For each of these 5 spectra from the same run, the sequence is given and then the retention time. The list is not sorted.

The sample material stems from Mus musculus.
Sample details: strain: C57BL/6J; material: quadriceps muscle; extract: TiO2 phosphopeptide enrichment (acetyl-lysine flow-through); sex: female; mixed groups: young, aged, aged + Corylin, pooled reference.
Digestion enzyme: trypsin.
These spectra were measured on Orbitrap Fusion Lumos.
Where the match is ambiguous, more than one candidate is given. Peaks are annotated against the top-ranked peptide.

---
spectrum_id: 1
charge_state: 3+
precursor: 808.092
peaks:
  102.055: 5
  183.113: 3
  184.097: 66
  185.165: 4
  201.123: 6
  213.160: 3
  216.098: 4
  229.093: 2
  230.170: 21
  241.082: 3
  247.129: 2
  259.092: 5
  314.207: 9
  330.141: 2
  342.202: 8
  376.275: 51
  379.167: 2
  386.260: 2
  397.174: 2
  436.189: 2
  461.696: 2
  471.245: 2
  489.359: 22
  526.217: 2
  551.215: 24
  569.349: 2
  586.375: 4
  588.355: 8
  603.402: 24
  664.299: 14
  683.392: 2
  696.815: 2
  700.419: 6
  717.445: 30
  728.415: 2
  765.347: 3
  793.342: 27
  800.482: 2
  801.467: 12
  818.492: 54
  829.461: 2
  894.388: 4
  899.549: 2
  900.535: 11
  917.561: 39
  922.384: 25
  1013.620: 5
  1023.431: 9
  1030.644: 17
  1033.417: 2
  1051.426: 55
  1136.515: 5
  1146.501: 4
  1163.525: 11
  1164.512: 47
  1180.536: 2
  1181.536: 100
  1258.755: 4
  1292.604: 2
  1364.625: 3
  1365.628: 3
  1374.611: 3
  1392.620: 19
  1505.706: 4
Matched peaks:
- 376.275: y1+ +K[TMT6plex]
- 489.359: y2+ +L
- 603.402: y3+ +N
- 717.445: y4+ +N
- 818.492: y5+ +T
- 917.561: y6+ +V
- 1030.644: y7+ +I
- 1258.755: y8+ +K[Succinyl]
- 379.167: b1+ +[TMT6plex]-C[Methylthio]
- 436.189: b2+ +G
- 551.215: b3+ +D
- 664.299: b4+ +L
- 793.342: b5+ +E
- 922.384: b6+ +E
- 1051.426: b7+ +E
- 1164.512: b8+ +L
- 1392.620: b9+ +K[Succinyl]
- 696.815: b9++
- 1505.706: b10+ +I
- 586.375: y3-NH3+
- 700.419: y4-NH3+
- 800.482: y5-H2O+
- 801.467: y5-NH3+
- 899.549: y6-H2O+
- 900.535: y6-NH3+
- 1013.620: y7-NH3+
- 1033.417: b7-H2O+
- 1146.501: b8-H2O+
- 1374.611: b9-H2O+
- 765.347: a5+
- 894.388: a6+
- 1023.431: a7+
- 1136.515: a8+
- 1364.625: a9+
- 183.113: int VT-H2O
- 185.165: int IV-CO
- 201.123: int VT
- 213.160: int IV
- 216.098: int TN
- 229.093: int NN
- 241.082: int EE-H2O
- 259.092: int EE
- 314.207: int IVT
- 330.141: int TNN
- 342.202: int LK[Succinyl]
- 471.245: int ELK[Succinyl]
- 102.055: imm E
- 230.170: whole tag
- 1365.628: a9+ M+1
Call: [TMT6plex]-C[Methylthio]GDLEEELK[Succinyl]IVTNNLK[TMT6plex]
Posterior probability: 90%
Recorded at 85.2 min

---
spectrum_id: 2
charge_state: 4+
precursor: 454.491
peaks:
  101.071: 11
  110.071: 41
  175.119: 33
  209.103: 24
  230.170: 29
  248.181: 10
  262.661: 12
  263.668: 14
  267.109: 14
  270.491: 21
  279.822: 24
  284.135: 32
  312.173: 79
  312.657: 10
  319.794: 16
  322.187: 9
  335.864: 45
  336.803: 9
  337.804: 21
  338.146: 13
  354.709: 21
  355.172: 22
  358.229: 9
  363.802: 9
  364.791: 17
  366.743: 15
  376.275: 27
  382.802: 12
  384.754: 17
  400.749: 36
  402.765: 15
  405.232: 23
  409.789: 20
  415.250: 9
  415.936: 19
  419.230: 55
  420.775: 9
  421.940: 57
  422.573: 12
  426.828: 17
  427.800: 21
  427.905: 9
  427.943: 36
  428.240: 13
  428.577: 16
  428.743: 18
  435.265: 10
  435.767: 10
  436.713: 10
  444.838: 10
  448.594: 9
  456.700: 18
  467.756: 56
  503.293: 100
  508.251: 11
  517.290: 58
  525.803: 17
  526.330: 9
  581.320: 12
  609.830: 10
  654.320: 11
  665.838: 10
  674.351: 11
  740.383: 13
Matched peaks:
- 284.135: y2+ +HQ
- 355.172: y3+ +A
- 654.320: y6+ +GEI
- 358.229: b1+ +[TMT6plex]-Q
- 415.250: b2+ +G
- 354.709: b4++ +HR
- 419.230: b5++ +E
- 279.822: b5+++
- 467.756: b6++ +P
- 312.173: b6+++
- 517.290: b7++ +V
- 581.320: b8++ +Q
- 609.830: b9++ +G
- 674.351: b10++ +E
- 267.109: y2-NH3+
- 338.146: y3-NH3+
- 665.838: b10-NH3++
- 322.187: int IAH
- 101.071: imm Q
- 110.071: imm H
- 230.170: whole tag
Call: [TMT6plex]-QGHREPVQGEIAHQ
Posterior probability: 99%
Recorded at 16.7 min

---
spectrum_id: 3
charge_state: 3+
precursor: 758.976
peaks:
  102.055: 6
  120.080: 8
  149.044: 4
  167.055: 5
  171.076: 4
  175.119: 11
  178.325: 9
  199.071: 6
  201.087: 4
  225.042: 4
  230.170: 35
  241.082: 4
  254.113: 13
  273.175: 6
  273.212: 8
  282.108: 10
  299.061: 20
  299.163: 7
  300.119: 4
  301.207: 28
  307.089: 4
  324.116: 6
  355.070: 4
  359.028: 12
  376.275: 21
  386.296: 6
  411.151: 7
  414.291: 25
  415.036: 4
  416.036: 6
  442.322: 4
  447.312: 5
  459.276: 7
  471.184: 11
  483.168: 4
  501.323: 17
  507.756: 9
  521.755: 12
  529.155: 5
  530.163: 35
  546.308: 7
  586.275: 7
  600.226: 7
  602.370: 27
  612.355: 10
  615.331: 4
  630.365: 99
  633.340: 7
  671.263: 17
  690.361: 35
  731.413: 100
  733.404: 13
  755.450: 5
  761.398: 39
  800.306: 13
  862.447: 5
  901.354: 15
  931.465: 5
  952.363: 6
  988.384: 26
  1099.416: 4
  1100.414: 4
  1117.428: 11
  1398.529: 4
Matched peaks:
- 175.119: y1+ +R
- 324.116: y2+ +C[Methylthio]
- 471.184: y3+ +F
- 600.226: y4+ +E
- 671.263: y5+ +A
- 800.306: y6+ +E
- 901.354: y7+ +T
- 988.384: y8+ +S
- 1117.428: y9+ +E
- 459.276: b3+ +[TMT6plex]-TGA
- 546.308: b4+ +S
- 633.340: b5+ +S
- 690.361: b6+ +G
- 761.398: b7+ +A
- 862.447: b8+ +T
- 307.089: y2-NH3+
- 1099.416: y9-H2O+
- 615.331: b5-H2O+
- 931.465: b9-H3PO4+
- 733.404: a7+
- 102.055: imm E
- 120.080: imm F
- 230.170: whole tag
- 1100.414: y9-H2O+ M+1
Call: [TMT6plex]-TGASSGATS[Phospho]EESTEAEFC[Methylthio]R
Posterior probability: 98%
Recorded at 51.3 min

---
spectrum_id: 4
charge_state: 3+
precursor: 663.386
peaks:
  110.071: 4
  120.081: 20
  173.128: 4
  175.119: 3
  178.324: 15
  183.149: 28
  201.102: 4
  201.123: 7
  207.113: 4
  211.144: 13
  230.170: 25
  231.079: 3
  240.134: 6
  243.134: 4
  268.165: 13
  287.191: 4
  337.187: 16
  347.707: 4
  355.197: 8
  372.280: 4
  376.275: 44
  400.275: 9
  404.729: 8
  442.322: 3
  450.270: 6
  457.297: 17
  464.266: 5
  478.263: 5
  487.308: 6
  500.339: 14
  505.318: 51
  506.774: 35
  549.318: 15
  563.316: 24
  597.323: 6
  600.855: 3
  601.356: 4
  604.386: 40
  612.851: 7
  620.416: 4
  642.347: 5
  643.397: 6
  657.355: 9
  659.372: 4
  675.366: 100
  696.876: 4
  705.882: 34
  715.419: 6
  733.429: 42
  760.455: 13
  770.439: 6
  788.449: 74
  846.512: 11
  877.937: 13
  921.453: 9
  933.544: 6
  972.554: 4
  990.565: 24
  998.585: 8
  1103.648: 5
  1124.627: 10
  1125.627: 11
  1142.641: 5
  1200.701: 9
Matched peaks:
- 376.275: y1+ +K[TMT6plex]
- 505.318: y2+ +E
- 604.386: y3+ +V
- 733.429: y4+ +E
- 846.512: y5+ +L
- 933.544: y6+ +S
- 990.565: y7+ +G
- 1103.648: y8+ +I
- 1200.701: y9+ +P
- 600.855: y9++
- 287.191: b1+ +[TMT6plex]-G
- 400.275: b2+ +I
- 457.297: b3+ +G
- 675.366: b4+ +W[Dioxidation]
- 788.449: b5+ +I
- 998.585: b7+ +PI
- 1142.641: b9+ +GS
- 487.308: y2-H2O+
- 715.419: y4-H2O+
- 972.554: y7-H2O+
- 657.355: b4-H2O+
- 770.439: b5-H2O+
- 1124.627: b9-H2O+
- 372.280: a2+
- 760.455: a5+
- 173.128: int SL-CO
- 183.149: int IP-CO
- 201.123: int SL
- 211.144: int IP
- 243.134: int LE
- 268.165: int PIG
- 355.197: int PIGS
- 597.323: int PIGSLE
- 230.170: whole tag
- 601.356: y9++ M+1
- 1125.627: b9-H2O+ M+1
Call: [TMT6plex]-GIGW[Dioxidation]IPIGSLEVEK[TMT6plex]
Posterior probability: 90%
Recorded at 71.2 min

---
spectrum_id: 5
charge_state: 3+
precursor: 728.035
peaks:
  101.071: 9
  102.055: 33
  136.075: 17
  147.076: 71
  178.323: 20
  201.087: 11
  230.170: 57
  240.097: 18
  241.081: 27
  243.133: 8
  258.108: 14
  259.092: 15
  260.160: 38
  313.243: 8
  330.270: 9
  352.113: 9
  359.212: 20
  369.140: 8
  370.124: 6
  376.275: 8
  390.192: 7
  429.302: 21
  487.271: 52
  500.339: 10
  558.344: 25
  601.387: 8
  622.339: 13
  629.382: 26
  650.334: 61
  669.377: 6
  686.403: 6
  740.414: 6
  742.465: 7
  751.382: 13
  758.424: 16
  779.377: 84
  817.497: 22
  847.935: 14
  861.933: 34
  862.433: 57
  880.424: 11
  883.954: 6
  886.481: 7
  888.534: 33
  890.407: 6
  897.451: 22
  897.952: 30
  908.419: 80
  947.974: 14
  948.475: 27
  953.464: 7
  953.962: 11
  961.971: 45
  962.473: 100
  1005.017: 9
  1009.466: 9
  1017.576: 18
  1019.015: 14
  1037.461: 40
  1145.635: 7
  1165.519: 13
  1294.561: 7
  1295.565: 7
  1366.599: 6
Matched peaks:
- 147.076: y1+ +Q
- 260.160: y2+ +L
- 817.497: y5+ +K[TMT6plex]AE
- 888.534: y6+ +A
- 1017.576: y7+ +E
- 1145.635: y8+ +Q
- 359.212: b1+ +[TMT6plex]-E
- 487.271: b2+ +Q
- 650.334: b3+ +Y
- 779.377: b4+ +E
- 908.419: b5+ +E
- 1037.461: b6+ +E
- 1165.519: b7+ +Q
- 1294.561: b8+ +E
- 861.933: b10++ +AK[TMT6plex]
- 897.451: b11++ +A
- 961.971: b12++ +E
- 243.133: y2-NH3+
- 890.407: b5-H2O+
- 953.464: b12-NH3++
- 622.339: a3+
- 751.382: a4+
- 880.424: a5+
- 1009.466: a6+
- 201.087: int EA
- 240.097: int EQ-H2O
- 241.081: int EE-H2O
- 258.108: int EQ
- 259.092: int EE
- 429.302: int AK[TMT6plex]
- 500.339: int AK[TMT6plex]A
- 558.344: int EAK[TMT6plex]
- 629.382: int EAK[TMT6plex]A
- 686.403: int QEAK[TMT6plex]
- 101.071: imm Q
- 102.055: imm E
- 136.075: imm Y
- 230.170: whole tag
- 862.433: b10++ M+1
- 897.952: b11++ M+1
- 953.962: b12-NH3++ M+1
- 962.473: b12++ M+1
- 1295.565: b8+ M+1
Call: [TMT6plex]-EQYEEEQEAK[TMT6plex]AELQ
Posterior probability: 99%
Recorded at 45.5 min